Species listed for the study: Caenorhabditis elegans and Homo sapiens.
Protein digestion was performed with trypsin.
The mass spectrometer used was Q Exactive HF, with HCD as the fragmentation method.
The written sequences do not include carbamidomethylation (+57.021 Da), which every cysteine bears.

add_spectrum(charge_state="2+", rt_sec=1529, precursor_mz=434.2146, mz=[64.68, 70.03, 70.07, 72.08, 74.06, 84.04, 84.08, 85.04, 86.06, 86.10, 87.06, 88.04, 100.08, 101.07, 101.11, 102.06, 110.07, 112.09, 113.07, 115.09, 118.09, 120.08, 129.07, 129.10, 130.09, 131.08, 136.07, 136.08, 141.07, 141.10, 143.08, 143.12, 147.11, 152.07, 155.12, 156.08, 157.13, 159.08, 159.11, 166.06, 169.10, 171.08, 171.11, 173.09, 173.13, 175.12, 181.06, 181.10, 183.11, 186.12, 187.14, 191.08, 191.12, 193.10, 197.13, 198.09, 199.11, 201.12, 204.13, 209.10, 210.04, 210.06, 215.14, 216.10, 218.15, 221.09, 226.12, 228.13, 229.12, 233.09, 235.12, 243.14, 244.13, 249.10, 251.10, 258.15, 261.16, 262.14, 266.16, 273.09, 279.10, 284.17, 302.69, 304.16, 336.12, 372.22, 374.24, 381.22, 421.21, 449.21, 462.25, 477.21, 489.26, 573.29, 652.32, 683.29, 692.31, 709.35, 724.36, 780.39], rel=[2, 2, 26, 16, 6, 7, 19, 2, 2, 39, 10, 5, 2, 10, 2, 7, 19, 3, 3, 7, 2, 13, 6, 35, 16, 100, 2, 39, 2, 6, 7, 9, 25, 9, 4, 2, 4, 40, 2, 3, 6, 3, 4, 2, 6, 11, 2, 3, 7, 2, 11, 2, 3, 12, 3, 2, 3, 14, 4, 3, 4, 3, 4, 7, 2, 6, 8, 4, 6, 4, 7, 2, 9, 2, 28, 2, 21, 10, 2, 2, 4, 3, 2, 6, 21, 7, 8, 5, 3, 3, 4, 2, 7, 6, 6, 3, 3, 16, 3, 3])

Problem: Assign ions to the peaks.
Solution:
a2	131.08
b2	159.08
imm. Y	136.08
imm. L/I	86.10
y1-H2O	129.10
y1	147.11
y2	261.16
internal-GYD	336.12
imm. K-NH3	84.08
y6	709.35
y1-NH3	130.09
imm. N	87.06
y2-NH3	244.13
y3	374.24
b3	216.10
y4	489.26
y5	652.32
imm. D	88.04
y7	780.39
b3-H2O	198.09
y2-H2O	243.14
imm. K	101.11
b2-H2O	141.07

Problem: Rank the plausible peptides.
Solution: SAGYDLNK (confidence 99%)

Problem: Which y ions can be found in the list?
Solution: y1, y2, y3, y4, y5, y6 and y7.

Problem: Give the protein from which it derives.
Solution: V-type proton ATPase 16 kDa proteolipid subunit c 2 (vha-2, C0HLB3, Caenorhabditis elegans), residues 87 to 94.

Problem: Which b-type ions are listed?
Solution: b2 and b3.

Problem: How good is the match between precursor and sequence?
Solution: With a calculated m/z of 434.2140, the error comes to +1.4 ppm.